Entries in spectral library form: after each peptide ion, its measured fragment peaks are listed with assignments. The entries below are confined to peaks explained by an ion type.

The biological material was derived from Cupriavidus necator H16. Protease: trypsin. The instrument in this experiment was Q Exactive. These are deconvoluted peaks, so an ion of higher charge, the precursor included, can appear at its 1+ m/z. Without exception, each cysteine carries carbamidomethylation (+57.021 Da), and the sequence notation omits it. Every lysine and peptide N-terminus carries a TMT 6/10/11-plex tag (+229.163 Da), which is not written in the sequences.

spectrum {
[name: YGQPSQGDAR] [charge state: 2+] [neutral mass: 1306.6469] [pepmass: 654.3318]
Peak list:
101.07|6 <imm(Q)>
112.09|7 <imm(R-NH3)>
136.08|2 <imm(Y)>
158.09|11 <y1-NH3>
175.12|29 <y1>
229.13|7 <y2-NH3>
230.17|61 <whole tag>
246.16|100 <y2>
301.12|2 <internal-QGD>
365.24|8 <a1>
393.24|9 <b1>
401.18|3 <y4-NH3>
422.26|2 <a2>
450.26|15 <b2>
485.20|6 <internal-PSQGD>
550.32|15 <a3>
578.32|36 <b3>
645.33|3 <parent-H2O++>
713.32|3 <y7-NH3>
730.35|14 <y7>
734.41|2 <a5>
762.40|6 <b5>
862.46|3 <a6>
890.46|3 <b6>
915.43|10 <y9>
947.48|2 <b7>
1062.51|27 <b8>
1307.65|98 <parent>
}
Certainty: near certain